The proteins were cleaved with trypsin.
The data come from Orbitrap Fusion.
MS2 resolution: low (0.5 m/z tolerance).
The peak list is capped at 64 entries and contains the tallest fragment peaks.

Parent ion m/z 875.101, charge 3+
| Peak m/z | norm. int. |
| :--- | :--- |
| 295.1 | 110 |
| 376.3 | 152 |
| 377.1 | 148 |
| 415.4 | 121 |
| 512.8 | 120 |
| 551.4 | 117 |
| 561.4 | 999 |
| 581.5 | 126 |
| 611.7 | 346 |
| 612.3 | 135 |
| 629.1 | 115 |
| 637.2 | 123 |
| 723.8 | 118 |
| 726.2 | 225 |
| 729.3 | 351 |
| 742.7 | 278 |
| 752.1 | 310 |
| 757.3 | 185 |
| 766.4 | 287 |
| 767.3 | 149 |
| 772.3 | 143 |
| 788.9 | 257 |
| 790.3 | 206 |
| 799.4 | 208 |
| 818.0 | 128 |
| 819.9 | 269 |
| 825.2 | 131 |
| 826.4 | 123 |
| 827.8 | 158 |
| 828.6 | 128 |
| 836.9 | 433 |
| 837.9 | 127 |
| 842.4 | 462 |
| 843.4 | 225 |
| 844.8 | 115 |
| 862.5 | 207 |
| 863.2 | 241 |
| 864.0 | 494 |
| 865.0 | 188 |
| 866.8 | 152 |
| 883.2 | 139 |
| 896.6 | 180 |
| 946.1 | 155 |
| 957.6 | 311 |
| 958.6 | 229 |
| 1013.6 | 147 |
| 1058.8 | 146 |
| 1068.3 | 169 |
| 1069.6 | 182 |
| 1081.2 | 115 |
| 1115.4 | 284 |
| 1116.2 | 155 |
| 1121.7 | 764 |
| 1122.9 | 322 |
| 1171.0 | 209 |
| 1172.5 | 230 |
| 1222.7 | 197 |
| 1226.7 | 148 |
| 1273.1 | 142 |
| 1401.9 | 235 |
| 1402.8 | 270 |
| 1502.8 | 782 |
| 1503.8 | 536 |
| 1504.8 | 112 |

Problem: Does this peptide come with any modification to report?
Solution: Modified: yes (a TMT 6/10/11-plex tag on the N-terminus, phosphorylation on S14 and a TMT 6/10/11-plex tag on K18).

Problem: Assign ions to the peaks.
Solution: y7^2 561.4, b11 1502.8, y7 1121.7, b11 M+1 1503.8, prec-98^3 842.4, y4 729.3, y7 M+1 1122.9, b6 957.6, b11^2 752.1, b4 742.7, b10 1401.9, b8 1172.5, b6 M+1 958.6, y8 1222.7, y16^2 1069.6, y5 896.6, y1 376.3

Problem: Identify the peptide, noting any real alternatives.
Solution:
* (+229.16)-QQQQSQSQTQTPQS(+79.97)PQQK(+229.16), probability 99%

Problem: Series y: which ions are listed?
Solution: y1, y4, y5, y7, y8 and y16.

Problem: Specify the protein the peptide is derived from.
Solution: Ubiquitin carboxyl-terminal hydrolase puf (puf, Q9VC56), residues 3320 to 3337.

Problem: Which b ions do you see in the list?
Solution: b4, b6, b8, b10 and b11.